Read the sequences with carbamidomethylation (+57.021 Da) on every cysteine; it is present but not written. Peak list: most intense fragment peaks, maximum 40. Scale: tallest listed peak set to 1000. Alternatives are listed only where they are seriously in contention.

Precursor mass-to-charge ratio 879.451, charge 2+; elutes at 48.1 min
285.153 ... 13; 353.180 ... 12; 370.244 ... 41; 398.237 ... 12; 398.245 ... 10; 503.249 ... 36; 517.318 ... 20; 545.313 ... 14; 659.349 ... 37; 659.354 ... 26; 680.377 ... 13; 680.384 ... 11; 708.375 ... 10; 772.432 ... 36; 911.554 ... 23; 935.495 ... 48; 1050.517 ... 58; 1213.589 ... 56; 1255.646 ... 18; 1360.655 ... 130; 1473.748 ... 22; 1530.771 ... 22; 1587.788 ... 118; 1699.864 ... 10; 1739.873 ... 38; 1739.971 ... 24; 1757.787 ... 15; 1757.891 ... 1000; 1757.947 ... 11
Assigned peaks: 285.153 -> b4 | 370.244 -> a5 | 398.237 -> b5 | 503.249 -> y5 | 517.318 -> a6 | 545.313 -> b6 | 659.349 -> y6 | 680.377 -> a7 | 708.375 -> b7 | 772.432 -> y7 | 935.495 -> y8 | 1050.517 -> y9 | 1213.589 -> y10 | 1255.646 -> b11 | 1360.655 -> y11 | 1473.748 -> y12 | 1530.771 -> y13 | 1587.788 -> y14 | 1757.891 -> p
Rank 1: GIGGIFYDYIRPDSGK (0.99)
Matched intensity: 90% | Bond coverage: 10 of 15 | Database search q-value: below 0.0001 | Neutral mass: 1756.887 Da

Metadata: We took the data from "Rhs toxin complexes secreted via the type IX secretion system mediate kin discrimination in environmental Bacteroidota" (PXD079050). The sample is from Chryseobacterium nematophagum. Proteolysis was carried out with trypsin. The experiment used timsTOF HT as its mass spectrometer.